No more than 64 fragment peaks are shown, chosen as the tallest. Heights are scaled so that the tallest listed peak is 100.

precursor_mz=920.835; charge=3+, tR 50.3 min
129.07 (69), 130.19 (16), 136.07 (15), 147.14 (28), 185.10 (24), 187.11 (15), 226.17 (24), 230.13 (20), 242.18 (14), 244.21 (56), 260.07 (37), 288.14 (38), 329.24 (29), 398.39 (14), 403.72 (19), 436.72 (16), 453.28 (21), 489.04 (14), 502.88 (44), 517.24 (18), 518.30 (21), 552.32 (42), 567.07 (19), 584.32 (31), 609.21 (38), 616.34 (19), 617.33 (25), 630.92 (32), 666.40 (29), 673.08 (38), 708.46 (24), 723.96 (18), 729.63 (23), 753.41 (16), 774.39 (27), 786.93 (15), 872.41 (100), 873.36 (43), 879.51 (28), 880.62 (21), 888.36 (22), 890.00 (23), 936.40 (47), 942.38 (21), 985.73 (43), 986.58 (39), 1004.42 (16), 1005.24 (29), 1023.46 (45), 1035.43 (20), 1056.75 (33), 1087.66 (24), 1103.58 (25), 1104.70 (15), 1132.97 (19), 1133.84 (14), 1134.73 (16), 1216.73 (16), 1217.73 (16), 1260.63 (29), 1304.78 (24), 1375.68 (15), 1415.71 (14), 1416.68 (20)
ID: LSEKHPNVVVIQLDTTNPASVNASVK (99%)
Modified residues: none
Calculated mass: 2759.4818 Da
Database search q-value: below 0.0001
From protein: MGC131374 protein (MGC147117.S, Q3KPR2)
Residues: 54-79
Order not shown by the fragments: L1-P6, T16-N17, P18-S20, N22-V25
Identified fragments:
- y1-H2O, 129.07
- y1, 147.14
- b7++, 403.72
- y9++, 436.72
- b8++, 453.28
- b9++, 502.88
- y5, 518.30
- b10++, 552.32
- b11++, 609.21
- y6, 617.33
- b12++, 673.08
- b13++, 729.63
- b14++, 786.93
- y9, 872.41
- y9 isotope, 873.36
- b16++ or b8-NH3, 888.36
- b9, 1004.42
- y20++, 1035.43
- y11, 1087.66
- b10, 1103.58
- b10 isotope, 1104.70
- b11, 1216.73
- y14, 1416.68

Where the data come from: Sample origin: Xenopus laevis. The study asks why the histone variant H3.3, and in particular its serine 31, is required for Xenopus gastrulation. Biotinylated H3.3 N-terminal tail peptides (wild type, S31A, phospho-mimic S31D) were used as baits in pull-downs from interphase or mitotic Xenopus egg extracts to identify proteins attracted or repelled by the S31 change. Conditions of this sample: material: egg extract; extract: biotinylated H3.3 N-terminal tail peptide pull-down, streptavidin beads. Digestion was done with trypsin. Acquisition: HCD on Orbitrap Fusion. Fragment tolerance: 0.5 m/z.